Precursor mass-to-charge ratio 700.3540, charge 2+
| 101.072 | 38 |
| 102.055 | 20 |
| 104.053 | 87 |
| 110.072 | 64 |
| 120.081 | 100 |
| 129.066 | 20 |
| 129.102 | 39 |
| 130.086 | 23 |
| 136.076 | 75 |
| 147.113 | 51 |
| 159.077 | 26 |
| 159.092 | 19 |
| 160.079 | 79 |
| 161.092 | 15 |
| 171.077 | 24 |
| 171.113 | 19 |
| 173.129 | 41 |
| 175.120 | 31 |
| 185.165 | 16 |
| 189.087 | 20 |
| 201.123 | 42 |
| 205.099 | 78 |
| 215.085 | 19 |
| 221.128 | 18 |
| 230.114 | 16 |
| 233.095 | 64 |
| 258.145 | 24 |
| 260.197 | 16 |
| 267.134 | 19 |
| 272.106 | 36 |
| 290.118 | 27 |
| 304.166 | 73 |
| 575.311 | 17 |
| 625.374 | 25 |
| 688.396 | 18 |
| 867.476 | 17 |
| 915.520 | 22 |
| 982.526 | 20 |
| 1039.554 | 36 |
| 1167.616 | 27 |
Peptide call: MTGAGGGGSVFAFLK (prob. 99%)
Theoretical neutral mass: 1398.6966 Da
Share of listed intensity explained: 54%
Bonds covered: 7 of 14
Neutral mass: 1398.693 Da
Matched peaks:
| 101.072 | 38 | internal GA-CO
| 102.055 | 20 | unknown
| 104.053 | 87 | imm(M)
| 110.072 | 64 | unknown
| 120.081 | 100 | imm(F)
| 129.066 | 20 | internal GA
| 129.102 | 39 | y1-H2O+
| 130.086 | 23 | y1-NH3+
| 136.076 | 75 | unknown
| 147.113 | 51 | y1+
| 159.077 | 26 | internal TG
| 159.092 | 19 | unknown
| 160.079 | 79 | unknown
| 161.092 | 15 | unknown
| 171.077 | 24 | unknown
| 171.113 | 19 | unknown
| 173.129 | 41 | unknown
| 175.120 | 31 | unknown
| 185.165 | 16 | unknown
| 189.087 | 20 | unknown
| 201.123 | 42 | unknown
| 205.099 | 78 | a2+
| 215.085 | 19 | b2-H2O+
| 221.128 | 18 | unknown
| 230.114 | 16 | internal TGA
| 233.095 | 64 | b2+
| 258.145 | 24 | unknown
| 260.197 | 16 | y2+
| 267.134 | 19 | unknown
| 272.106 | 36 | b3-H2O+
| 290.118 | 27 | b3+
| 304.166 | 73 | unknown
| 575.311 | 17 | y13-H2O++
| 625.374 | 25 | y5+
| 688.396 | 18 | unknown
| 867.476 | 17 | unknown
| 915.520 | 22 | unknown
| 982.526 | 20 | y10+
| 1039.554 | 36 | y11+
| 1167.616 | 27 | y13+

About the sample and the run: The proteins had been digested by trypsin. Fragmented using HCD.